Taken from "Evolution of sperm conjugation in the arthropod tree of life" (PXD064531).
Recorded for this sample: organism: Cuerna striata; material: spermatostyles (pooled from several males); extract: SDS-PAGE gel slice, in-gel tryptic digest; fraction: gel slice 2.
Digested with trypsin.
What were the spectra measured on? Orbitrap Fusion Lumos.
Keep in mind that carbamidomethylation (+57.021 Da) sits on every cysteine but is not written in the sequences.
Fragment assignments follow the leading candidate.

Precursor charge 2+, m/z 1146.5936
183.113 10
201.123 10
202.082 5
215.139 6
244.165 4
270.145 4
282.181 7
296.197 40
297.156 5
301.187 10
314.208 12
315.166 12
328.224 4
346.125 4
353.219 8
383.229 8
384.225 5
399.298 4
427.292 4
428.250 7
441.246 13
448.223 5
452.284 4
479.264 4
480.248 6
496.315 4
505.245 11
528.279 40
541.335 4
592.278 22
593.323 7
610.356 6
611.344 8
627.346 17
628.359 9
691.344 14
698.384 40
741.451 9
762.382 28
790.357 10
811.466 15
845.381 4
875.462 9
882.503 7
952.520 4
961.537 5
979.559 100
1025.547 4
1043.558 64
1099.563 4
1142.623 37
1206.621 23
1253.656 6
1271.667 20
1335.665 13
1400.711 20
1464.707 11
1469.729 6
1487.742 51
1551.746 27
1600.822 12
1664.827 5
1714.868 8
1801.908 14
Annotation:
| m/z | ion |
|---|---|
| 244.165 | y2 |
| 301.187 | y3 |
| 448.223 | y4 |
| 505.245 | y5 |
| 592.278 | y6 |
| 691.344 | y7 |
| 762.382 | y8 |
| 875.462 | y9 |
| 1043.558 | y11 |
| 1206.621 | y12 |
| 1335.665 | y13 |
| 1464.707 | y14 |
| 1551.746 | y15 |
| 1664.827 | y16 |
| 201.123 | b2 |
| 314.208 | b3 |
| 427.292 | b4 |
| 741.451 | b7 |
| 384.225 | y4-CH4SO |
| 441.246 | y5-CH4SO |
| 528.279 | y6-CH4SO |
| 627.346 | y7-CH4SO |
| 698.384 | y8-CH4SO |
| 811.466 | y9-CH4SO |
| 882.503 | y10-CH4SO |
| 979.559 | y11-CH4SO |
| 1025.547 | y11-H2O |
| 1142.623 | y12-CH4SO |
| 1271.667 | y13-CH4SO |
| 1400.711 | y14-CH4SO |
| 1487.742 | y15-CH4SO |
| 1600.822 | y16-CH4SO |
| 1714.868 | y17-CH4SO |
| 1801.908 | y18-CH4SO |
| 183.113 | b2-H2O |
| 296.197 | b3-H2O |
| 496.315 | b5-H2O |
| 610.356 | b6-H2O |
| 611.344 | b6-NH3 |
| 399.298 | a4 |
| 202.082 | internal SN |
| 215.139 | internal TL |
| 282.181 | internal PAI |
| 297.156 | internal LSN-H2O |
| 315.166 | internal LSN |
| 328.224 | internal TLL |
| 346.125 | internal SEE |
| 353.219 | internal PAIA |
| 428.250 | internal LLSN |
| 452.284 | internal PAIAV |
Top hit: VTLLSNLSEEYPAIAVSGM(ox)GPK (0.99)
Modified residues: oxidation on M19; Elemental formula: C101H166N24O34S; Precursor mass error: +0.3 ppm